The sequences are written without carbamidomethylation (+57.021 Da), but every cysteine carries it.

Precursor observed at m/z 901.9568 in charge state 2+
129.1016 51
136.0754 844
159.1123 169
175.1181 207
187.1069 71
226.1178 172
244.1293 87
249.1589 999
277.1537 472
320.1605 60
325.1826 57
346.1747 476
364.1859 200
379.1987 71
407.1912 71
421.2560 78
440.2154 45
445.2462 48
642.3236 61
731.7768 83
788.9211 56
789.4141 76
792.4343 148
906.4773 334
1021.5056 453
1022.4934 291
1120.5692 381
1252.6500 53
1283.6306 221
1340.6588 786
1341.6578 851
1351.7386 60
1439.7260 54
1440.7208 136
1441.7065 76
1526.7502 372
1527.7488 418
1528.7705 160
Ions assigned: 175.1181 (y1), 421.2560 (y3), 792.4343 (y5), 906.4773 (y6), 1021.5056 (y7), 1120.5692 (y8), 1283.6306 (y9), 642.3236 (y9(2+)), 1340.6588 (y10), 1439.7260 (y11), 1526.7502 (y12), 277.1537 (b2), 364.1859 (b3), 346.1747 (b3-H2O), 445.2462 (b4-H2O), 249.1589 (a2), 159.1123 (SV-CO internal), 187.1069 (SV internal), 226.1178 (SVG-H2O internal), 244.1293 (SVG internal), 320.1605 (VGY internal), 407.1912 (SVGY internal), 136.0754 (immonium Y), 1341.6578 (y10 iso1), 1527.7488 (y12 iso1)
Putative IDs:
- YISVGYVDNK(gg)EFVR, 0.99
Modifications: a diglycine remnant of ubiquitin on K10
Matched intensity: 87%
Cleavages seen: 10 of 13
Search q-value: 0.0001
Stretches of unproven order: Y1-I2, K10-E11, F12-V13

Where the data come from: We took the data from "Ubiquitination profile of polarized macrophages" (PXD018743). The biological material was derived from Mus musculus. Sample conditions: material: macrophages; treatment: lipopolysaccharide; extract: K-ε-GG ubiquitin remnant peptide enrichment. Proteolysis: trypsin. Fragmentation by HCD; spectra measured on Q Exactive.